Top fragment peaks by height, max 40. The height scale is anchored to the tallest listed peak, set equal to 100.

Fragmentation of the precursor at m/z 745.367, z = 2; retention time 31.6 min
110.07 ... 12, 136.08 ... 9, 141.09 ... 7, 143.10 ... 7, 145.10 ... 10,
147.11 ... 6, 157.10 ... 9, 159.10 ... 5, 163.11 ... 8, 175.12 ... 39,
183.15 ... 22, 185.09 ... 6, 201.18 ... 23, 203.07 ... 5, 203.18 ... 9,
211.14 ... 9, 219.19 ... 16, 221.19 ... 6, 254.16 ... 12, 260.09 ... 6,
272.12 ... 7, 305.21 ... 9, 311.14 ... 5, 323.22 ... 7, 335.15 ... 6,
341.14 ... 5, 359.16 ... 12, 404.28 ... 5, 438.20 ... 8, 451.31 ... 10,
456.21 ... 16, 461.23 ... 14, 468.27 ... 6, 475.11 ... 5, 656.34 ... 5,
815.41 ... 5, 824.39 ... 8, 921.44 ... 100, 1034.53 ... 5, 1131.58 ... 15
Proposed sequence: VGDSPIPGSGAYVDR - 0.99
PTMs: none
Matched intensity: 62%
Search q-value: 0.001
Precursor neutral mass: 1488.719 Da
Residues whose order the peaks leave open: V1-G2, G8-D14
Assigned peaks: {"921.44": "y9", "175.12": "y1", "183.15": "PI-28 internal", "456.21": "b5", "1131.58": "y11", "461.23": "y9^2", "359.16": "b4", "211.14": "PI internal", "157.10": "b2", "136.08": "Imm-Y", "824.39": "y8", "438.20": "b5-18", "272.12": "b3", "260.09": "GDS internal", "185.09": "SP internal", "1034.53": "y10", "203.07": "DS internal", "341.14": "b4-18"}

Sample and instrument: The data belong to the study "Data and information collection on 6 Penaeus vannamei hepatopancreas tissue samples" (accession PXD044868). Sample source (organism): Penaeus vannamei. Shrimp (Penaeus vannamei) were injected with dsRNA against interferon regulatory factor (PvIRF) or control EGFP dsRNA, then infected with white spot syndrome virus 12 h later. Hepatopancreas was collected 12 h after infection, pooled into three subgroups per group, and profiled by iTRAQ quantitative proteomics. Protein cleavage by trypsin. Instrument used: Q Exactive HF.